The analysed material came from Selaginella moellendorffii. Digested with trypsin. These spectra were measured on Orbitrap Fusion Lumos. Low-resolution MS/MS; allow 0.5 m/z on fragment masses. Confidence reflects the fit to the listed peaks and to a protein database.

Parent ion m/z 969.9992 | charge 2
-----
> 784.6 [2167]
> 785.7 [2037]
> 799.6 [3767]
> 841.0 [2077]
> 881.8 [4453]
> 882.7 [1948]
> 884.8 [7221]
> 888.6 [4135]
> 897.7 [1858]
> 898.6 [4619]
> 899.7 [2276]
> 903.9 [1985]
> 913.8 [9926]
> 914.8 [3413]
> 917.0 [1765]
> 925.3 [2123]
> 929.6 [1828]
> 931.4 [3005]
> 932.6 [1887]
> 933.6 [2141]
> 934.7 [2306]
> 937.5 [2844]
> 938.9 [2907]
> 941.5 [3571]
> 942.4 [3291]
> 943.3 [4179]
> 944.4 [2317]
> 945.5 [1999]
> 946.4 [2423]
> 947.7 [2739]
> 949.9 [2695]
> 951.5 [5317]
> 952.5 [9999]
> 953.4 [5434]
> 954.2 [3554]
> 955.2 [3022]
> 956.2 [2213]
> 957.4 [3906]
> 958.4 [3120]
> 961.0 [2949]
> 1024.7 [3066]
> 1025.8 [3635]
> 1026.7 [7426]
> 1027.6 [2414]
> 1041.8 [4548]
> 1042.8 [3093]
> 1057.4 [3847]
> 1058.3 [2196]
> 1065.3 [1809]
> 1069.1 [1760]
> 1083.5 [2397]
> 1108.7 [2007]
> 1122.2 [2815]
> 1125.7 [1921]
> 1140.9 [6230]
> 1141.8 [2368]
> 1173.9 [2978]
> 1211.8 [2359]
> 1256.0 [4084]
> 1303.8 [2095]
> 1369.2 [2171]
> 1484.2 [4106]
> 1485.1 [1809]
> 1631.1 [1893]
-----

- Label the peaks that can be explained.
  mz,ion
913.8,y9
1041.8,y10
1140.9,y11
1256.0,y12
1484.2,y14
1631.1,y15
884.8,y16++
799.6,b7
898.6,b8
1026.7,b9
899.7,b8 13C
914.8,y9 13C
1027.6,b9 13C
1042.8,y10 13C
1141.8,y11 13C
1485.1,y14 13C

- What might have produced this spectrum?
    GNHFDLDVQPADTVIAVK: 0.99

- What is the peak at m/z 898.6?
  m/z 898.6, ion b8, the first 8 residues (GNHFDLDV), charge 1+.

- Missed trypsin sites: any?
  No missed cleavages.

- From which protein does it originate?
  Ubiquitin receptor RAD23 (SELMODRAFT_82644, D8R1C4), residues 10 to 27; it is shared, with other genes numbering 1.

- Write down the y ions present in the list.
  y9, y10, y11, y12, y14, y15 and y16.